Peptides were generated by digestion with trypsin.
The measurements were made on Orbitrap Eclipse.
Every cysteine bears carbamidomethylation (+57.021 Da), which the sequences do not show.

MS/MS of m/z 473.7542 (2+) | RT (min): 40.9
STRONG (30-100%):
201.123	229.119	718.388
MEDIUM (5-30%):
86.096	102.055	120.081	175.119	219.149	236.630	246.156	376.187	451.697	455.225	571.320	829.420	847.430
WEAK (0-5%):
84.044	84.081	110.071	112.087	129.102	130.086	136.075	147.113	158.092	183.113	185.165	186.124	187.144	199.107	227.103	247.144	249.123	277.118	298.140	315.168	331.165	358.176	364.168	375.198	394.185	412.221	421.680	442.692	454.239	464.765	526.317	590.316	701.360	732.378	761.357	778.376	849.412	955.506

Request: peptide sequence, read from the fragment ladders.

Charge 2+ and m/z 473.7542 put the neutral mass of the precursor at 945.494 Da.

y fragments, read from the C-terminus, starting with one water and one proton (19.018):
y1 175.119: +156.101 = R
y2 246.156: +71.037 = A
y3 375.198: +129.042 = E
y5 571.320: +196.122 = a mass that would fit P + V
y6 718.388: +147.068 = F
y7 847.430: +129.042 = E
Between the last y ion and the whole peptide (MH+): 99.07 = V

b series, N-terminal end first, starting from the mass of a proton (1.007):
b2 229.119: +228.112 = a mass that would fit D + L/I, or E + V, or M + P
b3 376.187: +147.068 = F

These steps get as far as VEF<gap 196.122>EAR, leaving the gaps open.

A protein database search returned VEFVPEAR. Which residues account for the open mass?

196.122: VP, 196.121 by calculation
The peptide's calculated mass is 945.492 Da.

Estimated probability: 0.99
Assigned peaks: 718.388: y6 | 229.119: b2 | 201.123: a2 | 246.156: y2 | 847.430: y7 | 571.320: y5 | 376.187: b3 | 120.081: immonium F | 455.225: y4-NH3 | 219.149: internal-FV-CO | 236.630: y4²⁺ | 175.119: y1 | 102.055: immonium E | 829.420: y7-H2O | 227.103: internal-PE | 277.118: internal-EF | 298.140: internal-PEA | 84.044: immonium E-H2O | 249.123: internal-EF-CO | 247.144: internal-FV | 375.198: y3 | 358.176: b3-H2O | 199.107: internal-PE-CO | 158.092: y1-NH3 | 454.239: y4-H2O | 112.087: immonium R-NH3